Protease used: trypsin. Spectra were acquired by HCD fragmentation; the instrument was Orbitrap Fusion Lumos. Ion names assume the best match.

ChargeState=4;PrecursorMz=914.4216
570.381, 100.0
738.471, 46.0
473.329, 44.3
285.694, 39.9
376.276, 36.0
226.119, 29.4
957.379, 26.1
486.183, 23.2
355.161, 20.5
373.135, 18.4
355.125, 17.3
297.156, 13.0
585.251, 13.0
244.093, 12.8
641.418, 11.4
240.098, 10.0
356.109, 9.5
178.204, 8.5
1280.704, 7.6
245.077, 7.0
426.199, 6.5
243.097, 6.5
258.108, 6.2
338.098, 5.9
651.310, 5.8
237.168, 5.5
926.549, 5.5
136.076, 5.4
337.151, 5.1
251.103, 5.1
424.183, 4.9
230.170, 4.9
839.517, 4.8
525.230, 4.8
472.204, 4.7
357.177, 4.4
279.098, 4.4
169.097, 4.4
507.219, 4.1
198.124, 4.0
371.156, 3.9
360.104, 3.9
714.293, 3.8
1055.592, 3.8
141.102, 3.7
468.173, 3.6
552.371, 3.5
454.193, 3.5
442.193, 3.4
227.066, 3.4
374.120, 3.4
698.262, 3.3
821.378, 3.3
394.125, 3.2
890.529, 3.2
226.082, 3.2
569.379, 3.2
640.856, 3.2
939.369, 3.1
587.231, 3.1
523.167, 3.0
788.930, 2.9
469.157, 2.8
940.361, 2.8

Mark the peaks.
376.276 y1 | 473.329 y2 | 237.168 y2++ | 570.381 y3 | 285.694 y3++ | 641.418 y4 | 738.471 y5 | 839.517 y6 | 926.549 y7 | 1055.592 y8 | 1280.704 y10 | 640.856 y10++ | 788.930 y13++ | 243.097 b2 | 371.156 b3 | 486.183 b4 | 585.251 b5 | 714.293 b6 | 957.379 b8 | 552.371 y3-H2O | 468.173 b4-H2O | 469.157 b4-NH3 | 939.369 b8-H2O | 940.361 b8-NH3 | 141.102 int. AP-CO | 169.097 int. AP | 198.124 int. PQ-CO | 226.119 int. PQ | 227.066 int. DE-H2O | 240.098 int. EQ-H2O | 244.093 int. QD | 245.077 int. DE | 251.103 int. DY-CO | 258.108 int. EQ | 279.098 int. DY | 297.156 int. PQA | 337.151 int. EPQ-H2O | 355.125 int. EQD-H2O | 355.161 int. EPQ | 356.109 int. EDE-H2O | 357.177 int. NEL | 360.104 int. DED | 373.135 int. EQD | 374.120 int. EDE | 394.125 int. DYD | 426.199 int. EPQA | 442.193 int. PQES | 472.204 int. EQDV | 523.167 int. DYDE | 651.310 int. PQAPQE | 136.076 Imm-Y | 230.170 intact tag

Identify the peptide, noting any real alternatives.
#1 (+42.01)-AEQDVENELLDYDEDEEPQAPQESTPAPPK(+229.16), confident

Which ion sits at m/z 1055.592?
m/z: 1055.592 | Ion: y8 | Description: the last 8 residues (ESTPAPPK), charge 1+

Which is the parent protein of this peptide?
ATP-dependent RNA helicase DDX39A (Ddx39a, Q8VDW0), residues 2 to 31.